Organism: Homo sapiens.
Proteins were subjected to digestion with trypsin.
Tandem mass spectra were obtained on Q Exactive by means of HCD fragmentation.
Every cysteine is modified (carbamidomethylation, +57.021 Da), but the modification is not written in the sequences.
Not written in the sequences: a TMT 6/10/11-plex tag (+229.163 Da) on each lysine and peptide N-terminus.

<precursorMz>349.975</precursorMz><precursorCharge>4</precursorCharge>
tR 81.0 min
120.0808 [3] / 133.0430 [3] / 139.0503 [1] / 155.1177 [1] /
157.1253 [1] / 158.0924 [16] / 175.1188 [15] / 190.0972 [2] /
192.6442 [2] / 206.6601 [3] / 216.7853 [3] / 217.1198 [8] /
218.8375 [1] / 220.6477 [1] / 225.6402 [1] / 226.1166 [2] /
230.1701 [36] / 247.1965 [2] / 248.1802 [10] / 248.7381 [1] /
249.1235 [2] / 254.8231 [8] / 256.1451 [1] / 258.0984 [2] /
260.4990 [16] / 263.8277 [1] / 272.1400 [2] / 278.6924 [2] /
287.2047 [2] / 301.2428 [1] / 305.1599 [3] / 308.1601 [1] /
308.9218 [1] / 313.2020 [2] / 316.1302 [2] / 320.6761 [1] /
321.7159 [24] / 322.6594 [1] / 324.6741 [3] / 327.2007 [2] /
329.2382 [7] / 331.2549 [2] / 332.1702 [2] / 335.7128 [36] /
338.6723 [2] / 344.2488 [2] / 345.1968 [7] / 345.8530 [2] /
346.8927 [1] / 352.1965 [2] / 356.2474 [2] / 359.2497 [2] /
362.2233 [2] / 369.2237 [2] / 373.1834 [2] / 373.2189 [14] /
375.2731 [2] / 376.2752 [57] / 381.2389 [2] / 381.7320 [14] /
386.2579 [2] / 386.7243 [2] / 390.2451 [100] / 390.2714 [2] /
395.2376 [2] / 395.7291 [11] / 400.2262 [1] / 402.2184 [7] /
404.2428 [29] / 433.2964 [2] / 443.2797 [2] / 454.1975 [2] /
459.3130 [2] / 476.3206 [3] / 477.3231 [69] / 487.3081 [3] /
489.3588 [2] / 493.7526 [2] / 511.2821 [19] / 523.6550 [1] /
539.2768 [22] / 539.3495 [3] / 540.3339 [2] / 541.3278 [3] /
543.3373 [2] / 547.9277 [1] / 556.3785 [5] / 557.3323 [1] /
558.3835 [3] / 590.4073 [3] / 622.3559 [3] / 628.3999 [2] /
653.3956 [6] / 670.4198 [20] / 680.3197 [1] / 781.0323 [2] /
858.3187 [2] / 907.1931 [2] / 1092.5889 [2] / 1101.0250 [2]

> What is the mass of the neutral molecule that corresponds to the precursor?
1395.871 Da, where the mass equals 4 times (m/z − 1.00728).

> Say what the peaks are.
y1 +K (376.2752) | y2 +T (477.3231) | y3 +I (590.4073) | b3 +RIG (556.3785) | b3²⁺ (278.6924) | b4 +N (670.4198) | b4²⁺ (335.7128) | b5²⁺ +H (404.2428) | y1-NH3 (359.2497) | y2-H2O (459.3130) | b3-NH3 (539.3495) | b4-NH3 (653.3956) | b4-NH3²⁺ (327.2007) | b5-H2O²⁺ (395.2376) | b5-NH3²⁺ (395.7291) | HIT internal (352.1965) | intact tag (230.1701)

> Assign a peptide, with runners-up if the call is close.
RIGNHITK
Confidence: very high
Close rivals: none close

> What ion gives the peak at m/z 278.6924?
That peak, m/z 278.6924, is b3²⁺: the first 3 residues (RIG), charge 2+.